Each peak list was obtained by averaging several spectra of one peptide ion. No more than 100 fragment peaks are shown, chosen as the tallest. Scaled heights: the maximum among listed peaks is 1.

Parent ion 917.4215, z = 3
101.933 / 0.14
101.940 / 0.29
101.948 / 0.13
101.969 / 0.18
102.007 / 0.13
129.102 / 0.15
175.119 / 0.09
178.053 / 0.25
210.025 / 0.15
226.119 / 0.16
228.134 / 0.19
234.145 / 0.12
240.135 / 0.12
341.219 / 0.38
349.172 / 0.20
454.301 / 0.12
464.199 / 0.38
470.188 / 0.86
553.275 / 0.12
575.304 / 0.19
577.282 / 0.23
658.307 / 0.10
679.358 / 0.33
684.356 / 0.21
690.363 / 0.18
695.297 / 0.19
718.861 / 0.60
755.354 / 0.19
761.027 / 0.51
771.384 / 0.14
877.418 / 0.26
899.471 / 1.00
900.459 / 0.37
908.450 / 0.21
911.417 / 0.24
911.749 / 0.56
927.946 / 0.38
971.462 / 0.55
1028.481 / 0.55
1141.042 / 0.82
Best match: E(pyro)KDDPQNSTTTDTGETPRIEGFSSR [0.90]
Chemical formula: C112H176N34O47
Cleavages seen: 10 of 24
Source protein: Colicin I receptor (cirA, P17315)
Position in protein: 211-235
Taxon: Escherichia coli
Peak identities: 175.119: y1; 226.119: internal-PQ; 240.135: b2; 470.188: b4; 553.275: y5; 575.304: y10^2; 695.297: b6; 718.861: y13^2; 877.418: y16^2; 911.417: p-18^3; 911.749: p-17^3; 927.946: y17^2; 971.462: y18^2; 1028.481: y19^2; 1141.042: y21^2

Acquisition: In terms of species, the sample is from Escherichia coli. Fragmentation = HCD.